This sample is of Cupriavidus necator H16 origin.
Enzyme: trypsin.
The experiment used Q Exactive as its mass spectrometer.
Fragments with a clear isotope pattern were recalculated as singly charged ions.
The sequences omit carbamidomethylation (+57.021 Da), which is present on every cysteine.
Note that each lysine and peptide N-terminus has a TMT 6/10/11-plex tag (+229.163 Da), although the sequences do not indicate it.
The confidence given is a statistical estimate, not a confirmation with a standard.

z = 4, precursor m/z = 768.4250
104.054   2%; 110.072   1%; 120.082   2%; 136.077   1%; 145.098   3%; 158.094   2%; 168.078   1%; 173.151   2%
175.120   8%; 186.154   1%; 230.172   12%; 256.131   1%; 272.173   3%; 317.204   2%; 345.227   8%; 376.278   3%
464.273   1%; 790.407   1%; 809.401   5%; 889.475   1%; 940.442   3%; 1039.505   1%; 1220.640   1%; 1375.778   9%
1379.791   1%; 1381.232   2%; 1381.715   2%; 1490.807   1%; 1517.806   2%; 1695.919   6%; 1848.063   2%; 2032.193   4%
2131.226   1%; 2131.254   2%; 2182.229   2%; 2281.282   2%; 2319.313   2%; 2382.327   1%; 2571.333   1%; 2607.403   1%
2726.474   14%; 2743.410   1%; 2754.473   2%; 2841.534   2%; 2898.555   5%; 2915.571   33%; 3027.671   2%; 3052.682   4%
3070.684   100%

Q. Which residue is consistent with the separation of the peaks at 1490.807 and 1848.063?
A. The difference is 357.256, which corresponds to lysine (K) with a TMT 6/10/11-plex tag, residue mass 357.258.

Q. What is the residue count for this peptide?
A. It contains 22 residues.

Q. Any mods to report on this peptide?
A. No reportable modification.

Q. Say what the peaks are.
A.
3070.684: prec
2726.474: b19
230.172: whole tag
1375.778: y10
175.120: y1
345.227: y3
1695.919: b12
809.401: b6
2032.193: y14
940.442: b7
120.082: imm(F)
1848.063: y12
2281.282: b15
104.054: imm(M)
2182.229: b14
317.204: b1
2754.473: y21
158.094: y1-NH3
2131.254: y15
2319.313: y17
2382.327: b16
889.475: y8
790.407: y7
1490.807: y11
2607.403: y20
1039.505: b8
464.273: b2

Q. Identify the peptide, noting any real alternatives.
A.
  SFNSSGMVAIKDKEVTQTDVAR [99%]